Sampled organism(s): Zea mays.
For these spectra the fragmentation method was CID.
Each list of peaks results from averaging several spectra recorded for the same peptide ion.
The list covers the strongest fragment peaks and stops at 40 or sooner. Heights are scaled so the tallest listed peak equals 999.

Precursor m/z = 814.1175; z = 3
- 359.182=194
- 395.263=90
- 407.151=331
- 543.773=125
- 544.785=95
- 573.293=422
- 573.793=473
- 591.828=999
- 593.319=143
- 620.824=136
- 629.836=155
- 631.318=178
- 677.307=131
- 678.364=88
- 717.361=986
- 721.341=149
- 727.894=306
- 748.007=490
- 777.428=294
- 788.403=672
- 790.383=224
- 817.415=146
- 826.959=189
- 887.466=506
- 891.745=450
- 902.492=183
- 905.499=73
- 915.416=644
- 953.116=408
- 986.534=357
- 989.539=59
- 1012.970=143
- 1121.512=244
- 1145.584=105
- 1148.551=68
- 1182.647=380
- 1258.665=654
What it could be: {"VLAHSPPSIGEGLPVVVAPSGMLGR": 0.90}
Modified residues: none
Calculated monoisotopic mass: 2439.3308 Da
Share of listed intensity explained: 65%
Order taken from the database: V1-I9, G10-E11, P19-R25
Ion assignments:
717.361  y7
359.182  y7++
788.403  y8 +A
887.466  y9 +V
986.534  y10 +V
1182.647  y12 +PV
591.828  y12++
902.492  b9
544.785  b11++ +GE
1145.584  b12 +G
573.293  b12++
1258.665  b13 +L
629.836  b13++
678.364  b14++ +P
727.894  b15++ +V
777.428  b16++ +V
826.959  b17++ +V
620.824  b13-H2O++
395.263  int PVVV
573.793  b12++ isotope